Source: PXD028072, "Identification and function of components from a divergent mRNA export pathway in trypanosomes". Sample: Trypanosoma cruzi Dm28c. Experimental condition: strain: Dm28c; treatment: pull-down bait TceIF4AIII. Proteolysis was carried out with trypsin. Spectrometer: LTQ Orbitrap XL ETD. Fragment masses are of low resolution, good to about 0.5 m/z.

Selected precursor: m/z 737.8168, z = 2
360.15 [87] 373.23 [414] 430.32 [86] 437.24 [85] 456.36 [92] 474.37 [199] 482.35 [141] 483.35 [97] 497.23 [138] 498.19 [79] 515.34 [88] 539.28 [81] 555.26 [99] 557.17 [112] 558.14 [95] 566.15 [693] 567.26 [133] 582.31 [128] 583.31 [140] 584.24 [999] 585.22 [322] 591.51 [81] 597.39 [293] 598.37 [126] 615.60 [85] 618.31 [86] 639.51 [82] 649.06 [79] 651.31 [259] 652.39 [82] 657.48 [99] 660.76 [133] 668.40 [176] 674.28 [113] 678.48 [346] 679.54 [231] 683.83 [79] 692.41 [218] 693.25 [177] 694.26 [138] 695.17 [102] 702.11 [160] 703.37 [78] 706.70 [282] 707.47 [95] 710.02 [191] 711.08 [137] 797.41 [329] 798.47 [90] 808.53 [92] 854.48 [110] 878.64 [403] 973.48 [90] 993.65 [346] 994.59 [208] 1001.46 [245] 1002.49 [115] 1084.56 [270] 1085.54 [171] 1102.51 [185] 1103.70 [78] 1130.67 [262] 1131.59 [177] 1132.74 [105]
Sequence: (+27.99)-GC(+57.02)VHDAEGFTPEK, 0.85
Modified residues: formylation on the N-terminus and carbamidomethylation on C2
Molecular formula: C62H91N17O23S
Matched intensity: 48%
Bond coverage: 9 of 12
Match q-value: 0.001
Protein match: glutamate dehydrogenase (NADP(+)) (TCDM_10134, V5AND5)
Protein's organism: Trypanosoma cruzi
Precursor neutral mass: 1473.619 Da
Residues the ladder does not order: G1-C2, P11-K13
Annotation:
ion	m/z
y_3	373.23
y_4-H2O	456.36
y_4	474.37
b_4	482.35
y_10²⁺	566.15
b_5	597.39
b_5 isotope	598.37
y_11²⁺	615.60
b_6	668.40
y_6	678.48
b_7	797.41
b_7 isotope	798.47
b_8	854.48
y_8	878.64
y_9	993.65
y_9 isotope	994.59
b_9	1001.46
b_9 isotope	1002.49
b_10-H2O	1084.56
b_10-H2O isotope	1085.54
b_10	1102.51
b_10 isotope	1103.70
y_10	1130.67
y_10 isotope	1131.59